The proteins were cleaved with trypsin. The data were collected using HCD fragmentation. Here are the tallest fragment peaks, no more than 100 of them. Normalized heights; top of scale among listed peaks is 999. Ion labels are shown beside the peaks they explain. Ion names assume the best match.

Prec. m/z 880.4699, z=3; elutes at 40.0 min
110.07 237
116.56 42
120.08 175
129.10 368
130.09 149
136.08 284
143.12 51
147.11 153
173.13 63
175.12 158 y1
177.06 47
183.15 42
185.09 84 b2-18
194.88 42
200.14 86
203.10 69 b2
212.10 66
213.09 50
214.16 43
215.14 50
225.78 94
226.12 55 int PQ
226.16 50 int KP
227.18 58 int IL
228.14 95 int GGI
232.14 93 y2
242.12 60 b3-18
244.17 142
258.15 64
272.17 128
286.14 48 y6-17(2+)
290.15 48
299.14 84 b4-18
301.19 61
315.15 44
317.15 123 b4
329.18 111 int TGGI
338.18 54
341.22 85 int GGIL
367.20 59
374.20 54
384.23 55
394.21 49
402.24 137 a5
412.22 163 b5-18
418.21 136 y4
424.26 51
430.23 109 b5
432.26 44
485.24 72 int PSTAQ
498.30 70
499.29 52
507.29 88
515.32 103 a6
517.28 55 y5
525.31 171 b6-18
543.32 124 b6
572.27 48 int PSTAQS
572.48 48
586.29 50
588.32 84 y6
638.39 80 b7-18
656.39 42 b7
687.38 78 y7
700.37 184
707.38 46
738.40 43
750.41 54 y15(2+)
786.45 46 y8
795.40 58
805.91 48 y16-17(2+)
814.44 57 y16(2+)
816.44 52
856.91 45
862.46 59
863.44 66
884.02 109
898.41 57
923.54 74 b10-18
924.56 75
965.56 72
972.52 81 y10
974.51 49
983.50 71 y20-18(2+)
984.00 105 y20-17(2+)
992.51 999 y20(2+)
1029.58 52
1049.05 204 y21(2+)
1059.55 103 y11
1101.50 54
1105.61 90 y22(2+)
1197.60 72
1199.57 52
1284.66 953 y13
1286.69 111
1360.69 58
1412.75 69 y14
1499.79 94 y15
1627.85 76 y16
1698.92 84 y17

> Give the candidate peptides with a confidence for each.
TTGGILLPSTAQSKPQSGEVVAVGEGR (confident, 99%)

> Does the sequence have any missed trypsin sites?
Missed cleavages: none.

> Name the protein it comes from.
20 kDa chaperonin, chloroplastic (LOC123145770, A0A3B6QMC3), residues 76 to 102 (not unique: other genes encoding it, 2).